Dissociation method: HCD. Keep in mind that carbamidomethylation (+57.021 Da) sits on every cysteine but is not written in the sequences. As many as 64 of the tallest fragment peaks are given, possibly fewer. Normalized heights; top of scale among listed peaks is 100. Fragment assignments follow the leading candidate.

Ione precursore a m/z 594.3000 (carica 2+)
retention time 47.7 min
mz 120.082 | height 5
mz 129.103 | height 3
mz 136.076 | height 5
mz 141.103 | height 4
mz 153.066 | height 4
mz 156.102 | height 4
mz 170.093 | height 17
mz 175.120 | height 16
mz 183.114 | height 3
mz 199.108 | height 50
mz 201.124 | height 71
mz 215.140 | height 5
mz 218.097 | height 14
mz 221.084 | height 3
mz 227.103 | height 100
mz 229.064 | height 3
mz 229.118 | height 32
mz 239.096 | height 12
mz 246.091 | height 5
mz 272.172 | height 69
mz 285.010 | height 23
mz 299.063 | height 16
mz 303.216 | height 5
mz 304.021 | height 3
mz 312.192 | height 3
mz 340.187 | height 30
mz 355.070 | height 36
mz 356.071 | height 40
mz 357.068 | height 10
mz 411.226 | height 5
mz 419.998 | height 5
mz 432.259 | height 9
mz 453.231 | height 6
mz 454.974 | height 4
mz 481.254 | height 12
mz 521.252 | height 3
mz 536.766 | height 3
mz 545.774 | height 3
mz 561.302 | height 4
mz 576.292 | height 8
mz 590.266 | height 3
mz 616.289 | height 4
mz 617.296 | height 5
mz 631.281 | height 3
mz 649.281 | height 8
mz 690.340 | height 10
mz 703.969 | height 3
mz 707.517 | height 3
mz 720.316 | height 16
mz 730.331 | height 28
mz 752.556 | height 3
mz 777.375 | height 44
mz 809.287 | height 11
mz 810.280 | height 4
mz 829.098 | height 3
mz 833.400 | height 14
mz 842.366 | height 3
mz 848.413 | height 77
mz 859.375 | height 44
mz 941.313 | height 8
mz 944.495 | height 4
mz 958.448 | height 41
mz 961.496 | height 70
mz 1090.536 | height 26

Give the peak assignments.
{"y2+": 303.22, "y3+": 432.26, "y4+": 561.30, "y5+": 690.34, "y6+": 777.38, "y7+": 848.41, "y8+": 961.50, "y8++": 481.25, "y9+": 1090.54, "y9++": 545.77, "b2+": 227.10, "b3+": 340.19, "b4+": 411.23, "b9++": 521.25, "y1-H2O+": 129.10, "y9-H2O++": 536.77, "a2+": 199.11, "a3+": 312.19}

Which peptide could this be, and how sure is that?
PEIASEEERK, probability 99%

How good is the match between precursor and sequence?
The error is +2.1 ppm relative to the theoretical m/z of 594.2988.